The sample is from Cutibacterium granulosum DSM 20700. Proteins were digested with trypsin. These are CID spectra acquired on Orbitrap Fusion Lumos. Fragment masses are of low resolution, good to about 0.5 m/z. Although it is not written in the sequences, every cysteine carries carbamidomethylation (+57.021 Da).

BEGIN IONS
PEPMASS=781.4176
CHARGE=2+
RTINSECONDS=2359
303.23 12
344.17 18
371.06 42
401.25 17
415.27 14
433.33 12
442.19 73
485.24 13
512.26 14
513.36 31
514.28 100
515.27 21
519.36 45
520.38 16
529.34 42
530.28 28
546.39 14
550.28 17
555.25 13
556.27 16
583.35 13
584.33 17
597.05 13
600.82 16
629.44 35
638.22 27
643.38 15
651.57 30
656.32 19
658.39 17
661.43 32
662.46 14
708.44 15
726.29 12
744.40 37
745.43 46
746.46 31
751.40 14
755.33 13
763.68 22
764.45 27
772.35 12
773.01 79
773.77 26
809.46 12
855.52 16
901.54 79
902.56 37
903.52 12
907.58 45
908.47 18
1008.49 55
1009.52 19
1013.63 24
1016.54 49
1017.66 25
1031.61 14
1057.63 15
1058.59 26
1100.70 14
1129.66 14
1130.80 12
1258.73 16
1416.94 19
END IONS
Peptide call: FLTALDGVSEPERK (99%)
Modified residues: none | Formula: C69H112N18O23 | Calculated monoisotopic mass: 1560.8148 Da | Bond coverage: 9 of 13 | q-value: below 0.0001 | Protein: GMP synthase [glutamine-hydrolyzing] (guaA, U1GDI8) | Residues: 284-297 | Observed mass: 1560.821 Da | Order not fixed by the main ion series: F1-L2, G7-V8, P11-E12, R13-K14
Fragment ions:
303.23  y2+
344.17  b3-H2O+
415.27  b4-H2O+ or y3-NH3+
433.33  b4+
529.34  y4+
546.39  b5+
600.82  y11++
643.38  b6-H2O+
651.57  y12++
658.39  y5+
661.43  b6+
662.46  b6+ 13C
745.43  y6+
772.35  prec-H2O++
901.54  y8+
902.56  y8+ 13C
1016.54  y9+
1017.66  y9+ 13C
1129.66  y10+
1130.80  y10+ 13C